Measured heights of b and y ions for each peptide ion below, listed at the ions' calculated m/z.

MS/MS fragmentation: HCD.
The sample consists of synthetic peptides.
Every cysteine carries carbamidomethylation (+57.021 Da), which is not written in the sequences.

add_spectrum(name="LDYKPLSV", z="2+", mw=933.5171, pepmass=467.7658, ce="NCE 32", msms=[(415.255, 1.00, "y(4)"), (205.118, 0.32, "y(2)"), (229.118, 0.27, "b(2)"), (706.413, 0.22, "y(6)"), (118.086, 0.21, "y(1)"), (821.440, 0.21, "y(7)"), (543.350, 0.19, "y(5)"), (617.329, 0.12, "b(5)"), (730.413, 0.05, "b(6)"), (392.182, 0.04, "b(3)"), (817.445, 0.04, "b(7)"), (318.202, 0.03, "y(3)"), (520.277, 0.02, "b(4)")])

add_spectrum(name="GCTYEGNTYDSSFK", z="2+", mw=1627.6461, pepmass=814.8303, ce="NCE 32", msms=[(1018.448, 1.00, "y(9)"), (1147.490, 0.74, "y(10)"), (468.245, 0.42, "y(4)"), (1310.554, 0.41, "y(11)"), (218.059, 0.38, "b(2)"), (583.272, 0.28, "y(5)"), (847.383, 0.26, "y(7)"), (1411.601, 0.26, "y(12)"), (746.336, 0.25, "y(6)"), (319.107, 0.23, "b(3)"), (961.426, 0.16, "y(8)"), (381.213, 0.15, "y(3)"), (294.181, 0.11, "y(2)"), (147.113, 0.10, "y(1)"), (482.170, 0.03, "b(4)"), (611.213, 0.02, "b(5)")])

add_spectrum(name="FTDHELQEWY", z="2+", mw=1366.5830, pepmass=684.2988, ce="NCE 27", msms=[(1000.437, 1.00, "b(8)"), (871.394, 0.29, "b(7)"), (182.081, 0.25, "y(1)"), (743.336, 0.18, "b(6)"), (368.160, 0.17, "y(2)"), (1186.516, 0.15, "b(9)"), (630.252, 0.11, "b(5)"), (500.722, 0.09, "b(8)²⁺"), (593.762, 0.08, "b(9)²⁺"), (501.209, 0.05, "b(4)"), (436.201, 0.04, "b(7)²⁺"), (249.123, 0.01, "b(2)"), (497.203, 0.01, "y(3)")])

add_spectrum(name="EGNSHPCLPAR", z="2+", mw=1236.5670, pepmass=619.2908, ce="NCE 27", msms=[(713.376, 1.00, "y(6)"), (525.205, 0.33, "b(5)"), (554.769, 0.13, "y(10)²⁺"), (343.209, 0.12, "y(3)"), (425.721, 0.09, "y(7)²⁺"), (850.435, 0.08, "y(7)"), (175.119, 0.06, "y(1)"), (895.373, 0.06, "b(8)"), (469.237, 0.05, "y(8)²⁺"), (937.467, 0.04, "y(8)"), (616.324, 0.03, "y(5)"), (1063.463, 0.03, "b(10)"), (301.114, 0.02, "b(3)"), (388.146, 0.02, "b(4)"), (456.293, 0.02, "y(4)"), (526.259, 0.02, "y(9)²⁺")])

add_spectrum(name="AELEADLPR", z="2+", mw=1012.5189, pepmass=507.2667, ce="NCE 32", msms=[(571.320, 1.00, "y(5)"), (700.362, 1.00, "y(6)"), (813.446, 0.91, "y(7)"), (201.087, 0.81, "b(2)"), (385.256, 0.50, "y(3)"), (500.283, 0.32, "y(4)"), (272.172, 0.22, "y(2)"), (314.171, 0.13, "b(3)"), (175.119, 0.06, "y(1)"), (407.227, 0.03, "y(7)²⁺"), (443.214, 0.03, "b(4)"), (942.489, 0.03, "y(8)")])